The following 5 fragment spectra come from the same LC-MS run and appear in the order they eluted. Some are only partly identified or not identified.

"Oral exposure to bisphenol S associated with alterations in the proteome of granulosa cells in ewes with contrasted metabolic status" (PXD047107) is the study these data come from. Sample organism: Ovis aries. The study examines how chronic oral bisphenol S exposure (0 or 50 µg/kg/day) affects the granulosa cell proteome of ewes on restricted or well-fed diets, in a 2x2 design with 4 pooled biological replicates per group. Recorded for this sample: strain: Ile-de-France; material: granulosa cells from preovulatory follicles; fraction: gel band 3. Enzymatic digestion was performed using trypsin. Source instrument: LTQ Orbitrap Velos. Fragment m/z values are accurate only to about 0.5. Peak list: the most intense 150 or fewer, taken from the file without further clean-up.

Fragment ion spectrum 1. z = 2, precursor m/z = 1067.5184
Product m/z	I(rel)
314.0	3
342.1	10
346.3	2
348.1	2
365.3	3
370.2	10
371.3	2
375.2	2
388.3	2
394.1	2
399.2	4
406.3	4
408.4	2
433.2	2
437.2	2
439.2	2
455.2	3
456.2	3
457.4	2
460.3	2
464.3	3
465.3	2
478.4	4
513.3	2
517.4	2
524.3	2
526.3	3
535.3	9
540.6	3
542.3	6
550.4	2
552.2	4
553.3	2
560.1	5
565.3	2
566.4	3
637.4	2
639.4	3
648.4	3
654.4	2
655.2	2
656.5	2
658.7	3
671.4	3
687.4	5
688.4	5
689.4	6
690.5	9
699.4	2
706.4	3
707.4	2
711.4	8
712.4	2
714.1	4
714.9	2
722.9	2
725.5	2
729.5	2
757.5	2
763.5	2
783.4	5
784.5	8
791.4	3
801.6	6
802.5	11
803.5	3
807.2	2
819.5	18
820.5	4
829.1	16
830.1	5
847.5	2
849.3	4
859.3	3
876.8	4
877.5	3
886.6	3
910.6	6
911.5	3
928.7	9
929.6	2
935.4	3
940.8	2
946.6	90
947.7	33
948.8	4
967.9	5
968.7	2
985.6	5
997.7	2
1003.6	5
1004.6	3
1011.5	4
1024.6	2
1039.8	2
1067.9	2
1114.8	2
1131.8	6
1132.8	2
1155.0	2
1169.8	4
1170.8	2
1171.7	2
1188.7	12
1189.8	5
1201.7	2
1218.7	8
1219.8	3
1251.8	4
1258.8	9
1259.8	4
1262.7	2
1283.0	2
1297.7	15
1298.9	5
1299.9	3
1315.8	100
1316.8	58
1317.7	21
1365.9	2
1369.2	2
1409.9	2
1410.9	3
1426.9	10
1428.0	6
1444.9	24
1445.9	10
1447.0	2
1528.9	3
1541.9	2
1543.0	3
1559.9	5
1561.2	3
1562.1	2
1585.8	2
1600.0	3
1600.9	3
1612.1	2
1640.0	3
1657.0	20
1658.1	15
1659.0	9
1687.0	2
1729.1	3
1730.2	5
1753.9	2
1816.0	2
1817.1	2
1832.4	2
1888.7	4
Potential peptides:
1) ISYNPDEPSK[Carbamidomethyl]PSNIESATK [0.75]
Observed mass: 2133.022 Da
Peak assignments: 346.3 b3-H2O, 406.3 y4, 478.4 b4, 517.4 y5-H2O, 535.3 y5, 648.4 y6, 690.5 b6, 791.4 a7, 801.6 b7-H2O, 802.5 b7-NH3, 803.5 b7-NH3 13C, 819.5 b7, 820.5 b7 13C, 829.1 y15++, 928.7 y9-H2O, 946.6 y9, 947.7 y9 13C, 1003.6 b9, 1004.6 b9 13C, 1131.8 y10, 1132.8 y10 13C, 1188.7 b10, 1189.8 b10 13C, 1218.7 y11, 1219.8 y11 13C, 1297.7 y12-H2O, 1298.9 y12-H2O 13C, 1315.8 y12, 1316.8 y12 13C, 1426.9 y13-H2O, 1428.0 y13-H2O 13C, 1444.9 y13, 1445.9 y13 13C, 1541.9 y14-H2O, 1559.9 y14, 1600.0 b14, 1600.9 b14 13C, 1657.0 y15, 1658.1 y15 13C, 1729.1 b15, 1816.0 b16, 1817.1 b16 13C

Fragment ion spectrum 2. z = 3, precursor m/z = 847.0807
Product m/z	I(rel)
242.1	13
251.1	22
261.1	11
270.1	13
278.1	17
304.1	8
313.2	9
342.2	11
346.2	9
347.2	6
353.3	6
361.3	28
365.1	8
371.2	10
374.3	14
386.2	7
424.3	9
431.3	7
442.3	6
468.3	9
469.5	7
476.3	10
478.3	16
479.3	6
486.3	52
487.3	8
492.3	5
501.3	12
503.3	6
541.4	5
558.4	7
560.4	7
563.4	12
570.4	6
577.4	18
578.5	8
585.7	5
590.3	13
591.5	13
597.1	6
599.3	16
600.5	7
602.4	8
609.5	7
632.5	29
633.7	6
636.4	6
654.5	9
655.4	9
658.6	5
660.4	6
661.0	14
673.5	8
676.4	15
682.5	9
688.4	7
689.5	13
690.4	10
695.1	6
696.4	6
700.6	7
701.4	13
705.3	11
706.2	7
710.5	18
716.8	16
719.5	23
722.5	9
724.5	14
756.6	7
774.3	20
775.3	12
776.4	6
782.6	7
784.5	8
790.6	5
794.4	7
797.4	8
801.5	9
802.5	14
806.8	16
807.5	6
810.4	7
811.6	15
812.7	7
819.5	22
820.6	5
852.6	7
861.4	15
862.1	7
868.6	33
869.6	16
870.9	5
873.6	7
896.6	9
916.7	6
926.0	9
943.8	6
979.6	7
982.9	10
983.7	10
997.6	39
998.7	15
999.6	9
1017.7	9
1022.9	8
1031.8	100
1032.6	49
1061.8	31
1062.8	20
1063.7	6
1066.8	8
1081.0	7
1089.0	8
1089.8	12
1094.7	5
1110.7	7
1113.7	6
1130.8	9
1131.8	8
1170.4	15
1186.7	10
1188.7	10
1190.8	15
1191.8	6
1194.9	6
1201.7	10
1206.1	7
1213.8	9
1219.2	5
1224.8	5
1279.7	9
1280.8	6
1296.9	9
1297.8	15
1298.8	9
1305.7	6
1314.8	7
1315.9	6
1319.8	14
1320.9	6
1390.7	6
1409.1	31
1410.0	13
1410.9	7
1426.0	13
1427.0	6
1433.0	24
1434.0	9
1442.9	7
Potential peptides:
1) ISYNPDEPSKPSNIESATK[Carbamidomethyl]NYK [0.65]
2) ISYNPDEPSKPSNIE[Carbamidomethyl]SATKNYK [0.05]
These differ only in where the modification sits.
Observed mass: 2538.220 Da
Peak assignments for the leading candidate: 424.3 y3, 478.3 b4, 479.3 b4 13C, 558.4 b5-NH3, 609.5 y4, 705.3 y12++, 710.5 y5, 801.5 b7-H2O, 802.5 b7-NH3, 819.5 b7, 820.6 b7 13C, 868.6 y7, 869.6 y7 13C, 979.6 y8-H2O, 997.6 y8, 998.7 y8 13C, 1031.8 y18++, 1110.7 y9, 1170.4 y20++, 1213.8 y21++, 1224.8 y10

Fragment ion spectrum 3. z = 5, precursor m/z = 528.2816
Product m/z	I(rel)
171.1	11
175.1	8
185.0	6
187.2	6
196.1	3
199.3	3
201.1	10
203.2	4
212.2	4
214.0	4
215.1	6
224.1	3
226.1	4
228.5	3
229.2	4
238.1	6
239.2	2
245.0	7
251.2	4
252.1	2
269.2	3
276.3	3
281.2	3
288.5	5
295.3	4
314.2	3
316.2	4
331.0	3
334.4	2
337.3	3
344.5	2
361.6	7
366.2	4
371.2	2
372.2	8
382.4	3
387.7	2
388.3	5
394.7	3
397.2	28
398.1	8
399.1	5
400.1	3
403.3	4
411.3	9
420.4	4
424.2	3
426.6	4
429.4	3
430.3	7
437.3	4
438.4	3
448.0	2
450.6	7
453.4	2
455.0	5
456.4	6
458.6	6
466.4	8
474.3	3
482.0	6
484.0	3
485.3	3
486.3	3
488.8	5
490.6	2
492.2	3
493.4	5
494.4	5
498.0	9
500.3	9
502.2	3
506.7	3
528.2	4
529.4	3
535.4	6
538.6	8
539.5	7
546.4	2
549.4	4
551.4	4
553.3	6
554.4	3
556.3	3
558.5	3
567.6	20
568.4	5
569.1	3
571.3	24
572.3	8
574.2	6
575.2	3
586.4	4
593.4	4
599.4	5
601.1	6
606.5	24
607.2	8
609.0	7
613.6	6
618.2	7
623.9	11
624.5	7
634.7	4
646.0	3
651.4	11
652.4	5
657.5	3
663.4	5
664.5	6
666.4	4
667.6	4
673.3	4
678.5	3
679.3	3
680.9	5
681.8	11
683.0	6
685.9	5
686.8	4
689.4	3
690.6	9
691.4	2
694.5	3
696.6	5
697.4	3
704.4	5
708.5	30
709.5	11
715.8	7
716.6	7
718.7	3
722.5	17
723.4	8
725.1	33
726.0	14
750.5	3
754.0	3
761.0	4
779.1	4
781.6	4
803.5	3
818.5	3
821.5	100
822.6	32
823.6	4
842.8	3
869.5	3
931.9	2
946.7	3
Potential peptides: none found
Observed mass: 2636.372 Da

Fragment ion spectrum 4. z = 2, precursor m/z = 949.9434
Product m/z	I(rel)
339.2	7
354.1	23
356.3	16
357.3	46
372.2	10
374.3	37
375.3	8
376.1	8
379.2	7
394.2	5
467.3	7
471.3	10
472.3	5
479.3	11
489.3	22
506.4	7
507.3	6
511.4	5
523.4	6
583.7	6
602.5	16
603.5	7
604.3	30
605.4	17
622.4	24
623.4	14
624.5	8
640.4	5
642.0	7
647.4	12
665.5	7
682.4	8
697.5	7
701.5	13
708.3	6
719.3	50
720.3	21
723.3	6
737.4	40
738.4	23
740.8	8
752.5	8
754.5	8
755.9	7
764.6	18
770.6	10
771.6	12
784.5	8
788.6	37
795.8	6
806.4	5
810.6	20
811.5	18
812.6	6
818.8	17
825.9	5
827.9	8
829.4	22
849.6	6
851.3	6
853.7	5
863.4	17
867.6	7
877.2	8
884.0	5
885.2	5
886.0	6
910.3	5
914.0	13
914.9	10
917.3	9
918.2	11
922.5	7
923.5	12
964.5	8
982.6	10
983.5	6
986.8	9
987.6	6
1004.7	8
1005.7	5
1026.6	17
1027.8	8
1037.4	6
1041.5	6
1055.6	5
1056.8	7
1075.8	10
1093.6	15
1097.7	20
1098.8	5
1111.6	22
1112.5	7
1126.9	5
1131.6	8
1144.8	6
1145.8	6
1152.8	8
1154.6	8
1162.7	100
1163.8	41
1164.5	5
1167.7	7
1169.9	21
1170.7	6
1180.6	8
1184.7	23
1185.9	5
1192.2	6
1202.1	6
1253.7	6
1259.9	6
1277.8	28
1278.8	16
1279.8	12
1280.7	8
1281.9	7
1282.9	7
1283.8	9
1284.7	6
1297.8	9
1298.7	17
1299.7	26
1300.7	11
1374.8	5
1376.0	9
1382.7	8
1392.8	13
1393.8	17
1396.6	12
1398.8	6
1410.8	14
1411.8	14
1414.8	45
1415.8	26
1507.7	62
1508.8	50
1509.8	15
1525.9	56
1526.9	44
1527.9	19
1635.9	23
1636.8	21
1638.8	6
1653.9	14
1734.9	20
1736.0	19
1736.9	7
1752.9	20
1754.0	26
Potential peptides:
1) ELEIDDSASESVLDQVK, carrying a sodium ion in place of a proton (+21.982 Da) at an undetermined site [0.90]
Observed mass: 1897.872 Da
Peak assignments: 356.3 y3-H2O, 372.2 b3, 374.3 y3, 375.3 y3 13C, 467.3 b4-H2O, 471.3 y4-H2O, 489.3 y4, 602.5 y5, 603.5 y5 13C, 604.3 b5-H2O, 622.4 b5, 701.5 y6, 719.3 b6-H2O, 720.3 b6-H2O 13C, 737.4 b6, 738.4 b6 13C, 764.6 y14++, 770.6 y7-H2O, 788.6 y7, 806.4 b7-H2O, 964.5 b9-H2O, 982.6 b9, 983.5 b9 13C, 1004.7 y9, 1005.7 y9 13C, 1075.8 y10, 1093.6 b10-H2O, 1111.6 b10, 1112.5 b10 13C, 1145.8 y11-NH3, 1162.7 y11, 1163.8 y11 13C, 1180.6 b11-H2O, 1277.8 y12, 1278.8 y12 13C, 1297.8 b12, 1392.8 b13-H2O, 1410.8 b13, 1411.8 b13 13C, 1414.8 y13, 1415.8 y13 13C, 1507.7 b14-H2O, 1508.8 b14-H2O 13C, 1525.9 b14, 1526.9 b14 13C, 1635.9 b15-H2O, 1638.8 y15-H2O, 1653.9 b15, 1734.9 b16-H2O, 1736.0 b16-H2O 13C, 1752.9 b16, 1754.0 b16 13C

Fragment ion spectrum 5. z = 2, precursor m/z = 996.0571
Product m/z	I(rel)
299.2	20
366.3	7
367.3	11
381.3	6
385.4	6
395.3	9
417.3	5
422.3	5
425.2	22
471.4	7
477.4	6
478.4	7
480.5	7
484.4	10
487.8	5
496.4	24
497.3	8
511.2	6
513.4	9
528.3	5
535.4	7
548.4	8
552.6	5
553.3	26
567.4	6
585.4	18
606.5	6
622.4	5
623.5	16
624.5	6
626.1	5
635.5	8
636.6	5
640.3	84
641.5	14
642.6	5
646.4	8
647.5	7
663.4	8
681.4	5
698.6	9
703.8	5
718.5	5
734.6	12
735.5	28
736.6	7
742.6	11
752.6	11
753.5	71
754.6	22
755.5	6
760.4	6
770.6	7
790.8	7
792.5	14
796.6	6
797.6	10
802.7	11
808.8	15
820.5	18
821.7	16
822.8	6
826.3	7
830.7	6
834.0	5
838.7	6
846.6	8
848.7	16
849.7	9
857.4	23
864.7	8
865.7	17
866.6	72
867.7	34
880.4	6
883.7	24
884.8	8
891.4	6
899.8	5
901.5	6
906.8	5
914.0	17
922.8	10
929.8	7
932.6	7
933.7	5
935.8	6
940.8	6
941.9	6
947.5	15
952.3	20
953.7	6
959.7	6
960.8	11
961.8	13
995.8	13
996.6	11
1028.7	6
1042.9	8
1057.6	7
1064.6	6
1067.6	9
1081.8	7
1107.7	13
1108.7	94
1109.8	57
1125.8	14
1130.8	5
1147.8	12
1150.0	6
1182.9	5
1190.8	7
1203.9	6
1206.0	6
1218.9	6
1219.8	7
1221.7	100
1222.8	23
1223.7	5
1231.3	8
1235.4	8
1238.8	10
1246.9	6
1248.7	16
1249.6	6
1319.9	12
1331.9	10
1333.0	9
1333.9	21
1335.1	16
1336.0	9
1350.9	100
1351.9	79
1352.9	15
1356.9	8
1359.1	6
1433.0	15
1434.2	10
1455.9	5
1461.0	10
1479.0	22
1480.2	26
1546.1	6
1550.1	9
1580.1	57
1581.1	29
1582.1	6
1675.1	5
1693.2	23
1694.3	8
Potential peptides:
1) QAVITKELIEIISGAAALE, carrying a sodium ion in place of a proton (+21.982 Da) at an undetermined site [0.90]
Observed mass: 1990.100 Da
Peak assignments: 299.2 b3, 395.3 b4-NH3, 425.2 y4, 478.4 y5-H2O, 496.4 y5 or b5-NH3, 513.4 b5, 535.4 y6-H2O, 553.3 y6, 622.4 y7-H2O, 623.5 b6-H2O, 640.3 y7, 735.5 y8-H2O, 736.6 y8-H2O 13C, 742.6 a7, 752.6 b7-H2O, 753.5 y8, 754.6 y8 13C, 770.6 b7, 865.7 b8-H2O, 866.6 y9, 867.7 y9 13C, 883.7 b8, 884.8 b8 13C, 1107.7 b10-H2O, 1108.7 y11, 1109.8 y11 13C, 1125.8 b10, 1221.7 y12, 1222.8 y12 13C, 1238.8 b11, 1333.9 b12-H2O, 1335.1 b12-H2O 13C, 1350.9 y13, 1461.0 y14-H2O, 1479.0 y14, 1550.1 b15-NH3, 1580.1 y15, 1581.1 y15 13C, 1675.1 y16-H2O, 1693.2 y16, 1694.3 y16 13C